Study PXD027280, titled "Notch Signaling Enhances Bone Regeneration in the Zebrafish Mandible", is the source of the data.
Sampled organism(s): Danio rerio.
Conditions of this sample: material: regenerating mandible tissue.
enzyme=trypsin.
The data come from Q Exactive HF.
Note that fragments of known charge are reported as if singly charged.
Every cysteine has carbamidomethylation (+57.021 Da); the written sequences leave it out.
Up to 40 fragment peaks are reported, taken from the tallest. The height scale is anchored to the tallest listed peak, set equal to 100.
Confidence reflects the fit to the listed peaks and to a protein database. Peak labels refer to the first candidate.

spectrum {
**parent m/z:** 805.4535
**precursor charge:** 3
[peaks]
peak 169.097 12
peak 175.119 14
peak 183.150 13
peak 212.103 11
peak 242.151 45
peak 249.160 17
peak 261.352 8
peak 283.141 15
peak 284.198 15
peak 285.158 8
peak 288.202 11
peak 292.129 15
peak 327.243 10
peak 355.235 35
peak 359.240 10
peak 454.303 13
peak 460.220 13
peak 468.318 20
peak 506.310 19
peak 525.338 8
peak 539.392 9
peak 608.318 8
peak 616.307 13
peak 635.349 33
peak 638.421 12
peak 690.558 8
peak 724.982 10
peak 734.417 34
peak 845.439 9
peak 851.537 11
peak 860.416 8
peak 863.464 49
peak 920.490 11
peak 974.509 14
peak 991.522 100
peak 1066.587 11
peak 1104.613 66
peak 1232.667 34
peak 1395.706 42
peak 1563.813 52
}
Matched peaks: {"991.522": "y8", "1104.613": "y9", "1563.813": "y13", "863.464": "y7", "242.151": "b3", "355.235": "b4", "1232.667": "y10", "734.417": "y6", "635.349": "y5", "468.318": "b5", "506.310": "y4", "284.198": "GII internal", "283.141": "NPA internal", "292.129": "YQ internal", "175.119": "y1", "974.509": "y8-NH3", "460.220": "PAYQ internal", "169.097": "PA internal", "638.421": "b7", "288.202": "y2", "851.537": "b9", "212.103": "NP internal", "359.240": "y3", "845.439": "y7-H2O", "608.318": "y10-NH3^2", "285.158": "AVN internal"}
ID: AGIILVAVNPAYQLQEVEFALR (near certain, 99%)
Elemental formula: C112H180N28O31
Mass error: +0.7 ppm
Share of listed intensity explained: 79%
Taxon: Danio rerio
Measured neutral mass: 2413.339 Da
Residues whose order the peaks leave open: A1-I3, V6-A7, V8-N9, P10-Y12